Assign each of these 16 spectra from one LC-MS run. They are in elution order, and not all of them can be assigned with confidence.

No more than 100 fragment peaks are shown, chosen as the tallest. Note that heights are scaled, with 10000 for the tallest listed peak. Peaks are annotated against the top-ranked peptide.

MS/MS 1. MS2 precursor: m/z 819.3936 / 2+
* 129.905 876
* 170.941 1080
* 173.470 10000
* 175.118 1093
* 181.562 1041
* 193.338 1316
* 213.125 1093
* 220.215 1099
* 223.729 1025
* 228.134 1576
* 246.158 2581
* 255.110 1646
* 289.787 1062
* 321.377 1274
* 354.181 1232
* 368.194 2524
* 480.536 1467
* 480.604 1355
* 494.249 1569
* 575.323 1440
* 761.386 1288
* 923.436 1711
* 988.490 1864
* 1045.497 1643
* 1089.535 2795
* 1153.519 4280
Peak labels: 175.118 y1 +R; 246.158 y2 +A; 575.323 y5 +LTD; 923.436 y8 +NM(ox)S; 1153.519 y10 +TE; 228.134 b2 +IN; 368.194 b4-H2O
Candidates:
- INGTVTENM(ox)SLTDAR [90%]
Mods: oxidation on M9; Formula: C65H112N20O27S; Calculated monoisotopic mass: 1636.7726 Da

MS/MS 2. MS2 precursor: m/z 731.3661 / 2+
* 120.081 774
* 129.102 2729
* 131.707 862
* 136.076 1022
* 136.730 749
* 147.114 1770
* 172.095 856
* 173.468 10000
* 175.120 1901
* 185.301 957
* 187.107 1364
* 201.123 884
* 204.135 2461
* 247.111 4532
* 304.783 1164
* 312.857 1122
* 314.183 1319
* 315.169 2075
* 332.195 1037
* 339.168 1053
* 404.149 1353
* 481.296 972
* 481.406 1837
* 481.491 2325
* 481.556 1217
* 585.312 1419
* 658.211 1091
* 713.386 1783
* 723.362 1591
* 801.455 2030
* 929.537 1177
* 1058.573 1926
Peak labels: 147.114 y1 +K; 204.135 y2 +G; 332.195 y3 +Q; 801.455 y7; 929.537 y8 +K; 1058.573 y9 +E; 404.149 b3 +C(cm)LE; 129.102 y1-H2O; 187.107 y2-NH3; 314.183 y3-H2O; 315.169 y3-NH3; 585.312 y10-H2O^2+; 247.111 a2
Candidates:
- C(cm)LEEKNEILQGK [99%]
Mods: carboxymethylation on C1; Formula: C61H104N16O23S; Calculated monoisotopic mass: 1460.7181 Da

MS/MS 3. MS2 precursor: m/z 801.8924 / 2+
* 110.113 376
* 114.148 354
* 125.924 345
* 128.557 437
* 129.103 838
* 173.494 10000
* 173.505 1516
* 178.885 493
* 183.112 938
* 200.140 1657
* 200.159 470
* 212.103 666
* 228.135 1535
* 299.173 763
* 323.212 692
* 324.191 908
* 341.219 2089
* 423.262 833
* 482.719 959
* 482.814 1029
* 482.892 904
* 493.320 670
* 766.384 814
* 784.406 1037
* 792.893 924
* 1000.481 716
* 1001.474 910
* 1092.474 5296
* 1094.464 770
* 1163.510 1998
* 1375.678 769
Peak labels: 1092.474 y11; 1163.510 y12 +A; 1375.678 y14 +LV; 228.135 b2 +QV; 341.219 b3 +L; 129.103 y1-H2O; 323.212 b3-H2O; 324.191 b3-NH3; 423.262 b4-NH3; 493.320 b5-H2O; 200.140 a2; 792.893 parent-H2O^2+
Candidates:
- QVLVAPGNAGTAC(cm)SEK [90%]
Mods: carboxymethylation on C13; Formula: C66H111N19O25S; Calculated monoisotopic mass: 1601.7719 Da

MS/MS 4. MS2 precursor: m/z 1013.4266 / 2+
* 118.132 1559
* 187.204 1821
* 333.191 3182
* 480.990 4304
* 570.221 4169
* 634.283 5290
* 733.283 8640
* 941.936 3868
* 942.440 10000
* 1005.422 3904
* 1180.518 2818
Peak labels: 333.191 y3 +TGR; 634.283 y6 +GED; 570.221 b5; 733.283 b6 +Y
Candidates:
- (pyro)-QTENNYLEC(cm)QKGEDTGR [90%]
Mods: cyclisation to pyroglutamate on the N-terminus and carboxymethylation on C9; Formula: C81H124N24O35S; Calculated monoisotopic mass: 2024.8382 Da

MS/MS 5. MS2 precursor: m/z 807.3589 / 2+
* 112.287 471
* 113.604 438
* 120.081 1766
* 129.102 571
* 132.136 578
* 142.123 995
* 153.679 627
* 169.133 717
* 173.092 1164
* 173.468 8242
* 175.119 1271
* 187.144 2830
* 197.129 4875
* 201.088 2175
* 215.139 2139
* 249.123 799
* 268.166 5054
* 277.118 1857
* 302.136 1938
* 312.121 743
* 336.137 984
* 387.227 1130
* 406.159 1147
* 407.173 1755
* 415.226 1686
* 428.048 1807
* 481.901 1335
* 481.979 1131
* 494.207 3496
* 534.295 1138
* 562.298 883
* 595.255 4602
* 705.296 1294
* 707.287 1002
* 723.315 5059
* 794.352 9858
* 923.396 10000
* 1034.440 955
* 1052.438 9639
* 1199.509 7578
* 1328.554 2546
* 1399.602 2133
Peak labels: 175.119 y1 +R; 336.137 y2 +C(cm); 407.173 y3 +A; 494.207 y4 +S; 595.255 y5 +T; 723.315 y6 +Q; 794.352 y7 +A; 923.396 y8 +E; 1052.438 y9 +E; 1199.509 y10 +F; 1328.554 y11 +E; 1399.602 y12 +A; 215.139 b2 +LT; 415.226 b4 +AE; 197.129 b2-H2O; 268.166 b3-H2O; 187.144 a2; 387.227 a4; 173.092 internal TA; 201.088 internal AE; 277.118 internal EF; 302.136 internal TAE; 120.081 immonium F
Candidates:
- LTAEFEEAQTSAC(cm)R [99%]
Mods: carboxymethylation on C13; Formula: C66H104N18O27S; Calculated monoisotopic mass: 1612.7039 Da

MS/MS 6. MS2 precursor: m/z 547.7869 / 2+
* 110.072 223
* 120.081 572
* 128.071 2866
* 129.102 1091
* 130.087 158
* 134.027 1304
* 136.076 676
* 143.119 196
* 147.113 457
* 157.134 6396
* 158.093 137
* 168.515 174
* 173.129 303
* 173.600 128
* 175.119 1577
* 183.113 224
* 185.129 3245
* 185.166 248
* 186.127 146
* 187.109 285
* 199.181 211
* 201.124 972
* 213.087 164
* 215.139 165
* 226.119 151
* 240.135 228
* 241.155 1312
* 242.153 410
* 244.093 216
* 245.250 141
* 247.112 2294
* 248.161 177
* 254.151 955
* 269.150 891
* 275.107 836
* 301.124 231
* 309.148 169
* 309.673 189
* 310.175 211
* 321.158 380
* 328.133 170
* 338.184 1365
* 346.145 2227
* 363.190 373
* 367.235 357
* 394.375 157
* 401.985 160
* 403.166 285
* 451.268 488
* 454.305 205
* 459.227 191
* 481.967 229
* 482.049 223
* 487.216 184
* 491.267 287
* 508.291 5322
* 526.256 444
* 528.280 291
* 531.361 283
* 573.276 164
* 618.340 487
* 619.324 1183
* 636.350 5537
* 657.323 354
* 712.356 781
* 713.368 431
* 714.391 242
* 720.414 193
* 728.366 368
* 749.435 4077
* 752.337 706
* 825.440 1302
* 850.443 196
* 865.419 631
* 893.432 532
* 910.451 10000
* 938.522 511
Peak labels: 175.119 y1 +R; 338.184 y2 +Y; 451.268 y3 +I; 508.291 y4 +G; 636.350 y5 +Q; 749.435 y6 +L; 910.451 y7 +C(cm); 185.129 b2 +AL; 346.145 b3 +C(cm); 459.227 b4 +L; 158.093 y1-NH3; 321.158 y2-NH3; 491.267 y4-NH3; 619.324 y5-NH3; 893.432 y7-NH3; 328.133 b3-H2O; 157.134 a2; 242.153 internal LQ; 247.112 internal LC(cm)-CO; 275.107 internal LC(cm); 403.166 internal C(cm)LQ; 136.076 immonium Y
Candidates:
- ALC(cm)LQGIYR [99%]
Mods: carboxymethylation on C3; Formula: C48H79N13O14S; Calculated monoisotopic mass: 1093.5590 Da

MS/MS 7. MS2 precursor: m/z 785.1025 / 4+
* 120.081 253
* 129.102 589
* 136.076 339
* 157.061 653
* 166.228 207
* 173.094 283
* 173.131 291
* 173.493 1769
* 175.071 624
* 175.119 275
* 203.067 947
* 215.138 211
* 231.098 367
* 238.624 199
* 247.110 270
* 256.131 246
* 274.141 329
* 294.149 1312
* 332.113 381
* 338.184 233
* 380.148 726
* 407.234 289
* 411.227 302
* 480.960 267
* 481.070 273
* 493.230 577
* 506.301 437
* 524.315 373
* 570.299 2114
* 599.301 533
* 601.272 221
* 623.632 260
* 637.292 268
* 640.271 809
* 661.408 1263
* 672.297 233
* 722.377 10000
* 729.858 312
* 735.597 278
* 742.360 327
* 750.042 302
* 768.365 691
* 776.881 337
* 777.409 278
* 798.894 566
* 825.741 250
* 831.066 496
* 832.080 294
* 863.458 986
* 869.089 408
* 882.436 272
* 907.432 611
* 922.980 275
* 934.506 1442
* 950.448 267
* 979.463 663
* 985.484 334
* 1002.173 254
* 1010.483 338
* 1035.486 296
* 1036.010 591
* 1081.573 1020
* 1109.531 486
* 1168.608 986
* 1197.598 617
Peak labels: 175.119 y1 +R; 338.184 y2 +Y; 742.360 y5 +EQF; 1197.598 y9; 599.301 y9^2+; 798.894 y13^2+; 1035.486 y17^2+; 831.066 y20^3+ +C(cm)LF; 203.067 b2 +SD; 640.271 b11-H2O^2+; 175.071 a2; 120.081 immonium F; 136.076 immonium Y
Candidates:
- SDSEDIC(cm)LFTKDEPNSTPEKTEQFYR [90%]
Mods: carboxymethylation on C7; Formula: C134H201N33O52S; Calculated monoisotopic mass: 3136.3819 Da

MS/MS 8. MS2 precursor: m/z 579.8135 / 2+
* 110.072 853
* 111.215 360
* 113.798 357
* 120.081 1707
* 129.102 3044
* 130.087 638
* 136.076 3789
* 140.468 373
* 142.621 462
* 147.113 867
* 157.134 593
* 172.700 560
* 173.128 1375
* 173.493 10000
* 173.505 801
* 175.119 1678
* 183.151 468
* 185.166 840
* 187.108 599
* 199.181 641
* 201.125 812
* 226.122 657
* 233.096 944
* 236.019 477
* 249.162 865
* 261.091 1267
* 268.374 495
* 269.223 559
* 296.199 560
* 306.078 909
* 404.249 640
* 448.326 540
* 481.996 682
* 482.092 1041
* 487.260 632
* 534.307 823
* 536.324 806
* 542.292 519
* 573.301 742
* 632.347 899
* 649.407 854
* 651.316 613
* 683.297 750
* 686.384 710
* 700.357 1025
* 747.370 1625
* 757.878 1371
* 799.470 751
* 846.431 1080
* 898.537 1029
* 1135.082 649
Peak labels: 175.119 y1 +R; 573.301 y5; 686.384 y6 +L; 799.470 y7 +I; 898.537 y8 +V; 261.091 b2 +C(cm)V; 233.096 a2
Candidates:
- C(cm)VVILPDSVR [90%]
Mods: carboxymethylation on C1; Formula: C50H87N13O16S; Calculated monoisotopic mass: 1157.6114 Da

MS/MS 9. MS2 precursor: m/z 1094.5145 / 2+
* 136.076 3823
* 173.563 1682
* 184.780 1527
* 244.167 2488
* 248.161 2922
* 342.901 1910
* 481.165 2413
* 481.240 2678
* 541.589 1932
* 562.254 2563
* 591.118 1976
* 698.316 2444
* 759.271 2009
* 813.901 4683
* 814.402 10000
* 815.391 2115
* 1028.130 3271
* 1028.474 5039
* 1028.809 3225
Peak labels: 248.161 y2 +TK; 813.901 y14^2+; 562.254 b5; 815.391 b8 +PGV; 698.316 b7-H2O; 136.076 immonium Y
Candidates:
- (pyro)-QISYSPGVC(cm)SIEHQQEITK [60%]

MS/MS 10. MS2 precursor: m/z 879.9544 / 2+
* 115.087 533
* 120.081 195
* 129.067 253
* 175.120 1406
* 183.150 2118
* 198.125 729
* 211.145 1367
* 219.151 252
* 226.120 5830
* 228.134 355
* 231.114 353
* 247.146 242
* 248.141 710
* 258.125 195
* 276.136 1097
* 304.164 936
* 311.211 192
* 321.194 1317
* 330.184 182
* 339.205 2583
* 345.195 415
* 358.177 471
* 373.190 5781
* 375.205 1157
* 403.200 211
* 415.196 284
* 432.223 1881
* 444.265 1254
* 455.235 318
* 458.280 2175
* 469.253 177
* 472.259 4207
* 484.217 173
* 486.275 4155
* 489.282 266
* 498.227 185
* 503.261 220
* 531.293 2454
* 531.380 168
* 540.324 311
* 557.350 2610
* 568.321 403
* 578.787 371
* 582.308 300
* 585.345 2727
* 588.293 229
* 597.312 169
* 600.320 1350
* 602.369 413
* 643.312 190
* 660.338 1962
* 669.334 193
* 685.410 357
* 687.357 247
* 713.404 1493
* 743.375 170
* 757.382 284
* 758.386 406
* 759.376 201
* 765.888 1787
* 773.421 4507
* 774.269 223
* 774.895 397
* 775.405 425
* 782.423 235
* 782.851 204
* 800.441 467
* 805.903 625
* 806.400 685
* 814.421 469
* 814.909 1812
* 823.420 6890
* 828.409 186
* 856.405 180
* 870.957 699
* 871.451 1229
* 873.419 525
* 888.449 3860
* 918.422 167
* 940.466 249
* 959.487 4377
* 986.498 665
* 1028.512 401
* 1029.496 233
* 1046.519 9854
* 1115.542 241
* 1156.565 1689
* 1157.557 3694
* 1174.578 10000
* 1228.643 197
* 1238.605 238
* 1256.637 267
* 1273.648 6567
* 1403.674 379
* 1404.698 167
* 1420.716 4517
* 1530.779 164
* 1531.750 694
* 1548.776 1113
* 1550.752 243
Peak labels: 175.120 y1 +R; 304.164 y2 +E; 432.223 y3 +Q; 531.293 y4 +V; 660.338 y5 +E; 773.421 y6 +L; 888.449 y7 +D; 959.487 y8 +A; 1046.519 y9 +S; 1174.578 y10 +Q; 1273.648 y11 +V; 1420.716 y12 +F; 1548.776 y13 +Q; 774.895 y13^2+; 823.420 y14^2+ +P; 211.145 b2 +LP; 339.205 b3 +Q; 486.275 b4 +F; 585.345 b5 +V; 713.404 b6 +Q; 800.441 b7 +S; 986.498 b9 +AD; 415.196 y3-NH3; 643.312 y5-NH3; 1028.512 y9-H2O; 1029.496 y9-NH3; 1156.565 y10-H2O; 1157.557 y10-NH3; 578.787 y10-H2O^2+; 1530.779 y13-H2O; 1531.750 y13-NH3; 765.888 y13-H2O^2+; 814.421 y14-H2O^2+; 814.909 y14-NH3^2+; 321.194 b3-H2O; 469.253 b4-NH3; 568.321 b5-NH3; 782.423 b7-H2O; 183.150 a2; 311.211 a3; 458.280 a4; 557.350 a5; 685.410 a6; 870.957 parent-H2O^2+; 871.451 parent-NH3^2+; 198.125 internal PQ-CO; 219.151 internal FV-CO; 226.120 internal PQ; 228.134 internal VQ; 247.146 internal FV; 248.141 internal QF-CO; 276.136 internal QF; 373.190 internal PQF; 375.205 internal QFV; 472.259 internal PQFV; 600.320 internal PQFVQ; 120.081 immonium F
Candidates:
- LPQFVQSADLEVQER [99%]
Mods: none; Formula: C77H123N21O26; Calculated monoisotopic mass: 1757.8948 Da

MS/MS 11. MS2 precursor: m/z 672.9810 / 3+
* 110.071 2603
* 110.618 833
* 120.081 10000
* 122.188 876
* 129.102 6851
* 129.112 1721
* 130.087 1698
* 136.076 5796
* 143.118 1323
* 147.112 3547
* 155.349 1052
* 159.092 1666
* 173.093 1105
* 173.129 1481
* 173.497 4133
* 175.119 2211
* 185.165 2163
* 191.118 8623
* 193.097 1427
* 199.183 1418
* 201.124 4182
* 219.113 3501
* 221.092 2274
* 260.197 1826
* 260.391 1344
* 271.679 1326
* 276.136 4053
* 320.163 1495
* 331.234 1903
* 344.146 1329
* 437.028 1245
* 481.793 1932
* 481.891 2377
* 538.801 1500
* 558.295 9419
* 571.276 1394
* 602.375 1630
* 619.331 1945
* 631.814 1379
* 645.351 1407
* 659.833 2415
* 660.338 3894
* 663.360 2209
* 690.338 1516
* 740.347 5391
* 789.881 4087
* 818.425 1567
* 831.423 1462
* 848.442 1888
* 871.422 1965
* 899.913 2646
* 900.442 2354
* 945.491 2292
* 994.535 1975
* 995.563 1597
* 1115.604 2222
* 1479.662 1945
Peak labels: 147.112 y1 +K; 260.197 y2 +I; 331.234 y3 +A; 659.833 y12^2+; 1479.662 y13 +C(cm); 740.347 y13^2+; 789.881 y14^2+ +V; 899.913 y16^2+ +GY; 219.113 b2 +AF; 276.136 b3 +G; 129.102 y1-H2O; 130.087 y1-NH3; 191.118 a2; 193.097 internal GY-CO; 221.092 internal GY; 320.163 internal GYV; 110.071 immonium H; 120.081 immonium F; 136.076 immonium Y; 660.338 y12^2+ isotope
Candidates:
- AFGYVC(cm)GGEGQHQFFAIK [90%]
Mods: carboxymethylation on C6; Formula: C93H129N23O26S; Calculated monoisotopic mass: 2015.9200 Da

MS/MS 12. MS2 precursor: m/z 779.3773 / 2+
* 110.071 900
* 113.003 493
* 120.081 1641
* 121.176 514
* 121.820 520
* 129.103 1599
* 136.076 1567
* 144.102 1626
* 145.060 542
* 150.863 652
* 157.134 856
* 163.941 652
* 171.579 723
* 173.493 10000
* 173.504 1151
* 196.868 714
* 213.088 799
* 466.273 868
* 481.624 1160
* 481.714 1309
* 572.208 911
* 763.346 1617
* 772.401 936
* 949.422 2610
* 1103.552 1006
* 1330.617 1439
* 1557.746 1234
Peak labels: 763.346 y6; 949.422 y7 +W; 1330.617 y11; 1557.746 parent
Candidates:
- VQGPNLWAC(cm)LENR [90%]
Mods: carboxymethylation on C9; Formula: C67H104N20O21S; Calculated monoisotopic mass: 1556.7406 Da

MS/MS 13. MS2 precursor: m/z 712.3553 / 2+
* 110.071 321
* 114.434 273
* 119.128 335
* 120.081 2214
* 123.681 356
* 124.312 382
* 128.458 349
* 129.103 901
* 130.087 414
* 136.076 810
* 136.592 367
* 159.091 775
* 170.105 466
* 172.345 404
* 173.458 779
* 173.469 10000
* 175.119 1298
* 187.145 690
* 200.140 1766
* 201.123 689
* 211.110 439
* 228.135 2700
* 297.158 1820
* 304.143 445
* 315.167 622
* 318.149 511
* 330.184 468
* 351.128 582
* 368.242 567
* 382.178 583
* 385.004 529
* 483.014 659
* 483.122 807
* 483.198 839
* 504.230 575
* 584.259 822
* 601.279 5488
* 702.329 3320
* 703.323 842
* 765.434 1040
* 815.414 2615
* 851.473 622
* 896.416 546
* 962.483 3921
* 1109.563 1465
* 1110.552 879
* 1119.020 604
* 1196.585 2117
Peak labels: 175.119 y1 +R; 504.230 y4 +PC(cm)A; 601.279 y5 +P; 702.329 y6 +T; 815.414 y7 +L; 962.483 y8 +F; 1109.563 y9 +F; 1196.585 y10 +S; 228.135 b2 +NL; 315.167 b3 +S; 584.259 y5-NH3; 211.110 b2-NH3; 297.158 b3-H2O; 200.140 a2; 201.123 internal LS; 382.178 internal SFF; 120.081 immonium F
Candidates:
- NLSFFLTPPC(cm)AR [99%]
Mods: carboxymethylation on C10; Formula: C65H98N16O18S; Calculated monoisotopic mass: 1422.6966 Da

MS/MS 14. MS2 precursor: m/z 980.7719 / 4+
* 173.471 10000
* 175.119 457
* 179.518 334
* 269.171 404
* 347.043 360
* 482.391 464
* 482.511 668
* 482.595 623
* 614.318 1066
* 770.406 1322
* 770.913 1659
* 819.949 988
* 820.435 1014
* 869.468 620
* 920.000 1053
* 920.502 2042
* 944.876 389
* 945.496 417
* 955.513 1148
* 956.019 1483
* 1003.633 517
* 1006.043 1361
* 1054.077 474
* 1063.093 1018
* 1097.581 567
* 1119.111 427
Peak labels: 175.119 y1 +R; 770.406 y13^2+; 819.949 y14^2+ +V; 869.468 y15^2+ +V; 920.000 y16^2+ +T; 955.513 y17^2+ +A; 1006.043 y18^2+ +T; 1119.111 y20^2+ +LL; 614.318 b7; 1054.077 y19-NH3^2+; 920.502 b10-H2O; 770.913 y13^2+ isotope; 956.019 y17^2+ isotope
Candidates:
- VGSAADIPINISETDLSLLTATVVPPSGREEPC(cm)LLKR [90%]
Mods: carboxymethylation on C33; Formula: C170H287N45O58S; Calculated monoisotopic mass: 3919.0612 Da

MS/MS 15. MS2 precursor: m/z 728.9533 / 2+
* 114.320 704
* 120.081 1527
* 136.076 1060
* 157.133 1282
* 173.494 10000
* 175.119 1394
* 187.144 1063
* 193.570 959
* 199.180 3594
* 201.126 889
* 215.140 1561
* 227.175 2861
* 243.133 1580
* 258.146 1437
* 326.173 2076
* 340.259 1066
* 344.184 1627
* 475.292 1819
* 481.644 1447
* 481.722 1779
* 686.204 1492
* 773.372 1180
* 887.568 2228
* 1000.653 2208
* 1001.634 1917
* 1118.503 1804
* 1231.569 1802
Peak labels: 475.292 y4; 887.568 y8; 1000.653 y9 +L; 243.133 b2 +LE; 344.184 b3 +T; 258.146 y2-NH3; 326.173 b3-H2O; 215.140 a2
Candidates:
- LETILSLLVSLQK [90%]
Mods: none; Formula: C67H121N15O20; Calculated monoisotopic mass: 1455.8912 Da

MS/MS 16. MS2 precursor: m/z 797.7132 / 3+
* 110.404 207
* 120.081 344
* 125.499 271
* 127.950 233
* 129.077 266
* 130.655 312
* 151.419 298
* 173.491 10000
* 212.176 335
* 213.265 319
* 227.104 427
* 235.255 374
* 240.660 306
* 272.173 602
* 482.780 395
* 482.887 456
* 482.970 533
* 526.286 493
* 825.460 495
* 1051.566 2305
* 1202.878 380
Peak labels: 825.460 y6; 1051.566 y8 +PE; 526.286 y8^2+; 120.081 immonium F
Candidates:
- VFIM(ox)DSC(cm)DELIPEYLNFIR [60%]

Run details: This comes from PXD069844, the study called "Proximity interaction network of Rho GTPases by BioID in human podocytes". The sample originates from Homo sapiens. Sample conditions: material: immortalized podocytes, streptavidin pulldown; treatment: BioID bait Cdc42; genotype: wild type. The protease used was trypsin. Note that the instrument was Orbitrap Fusion.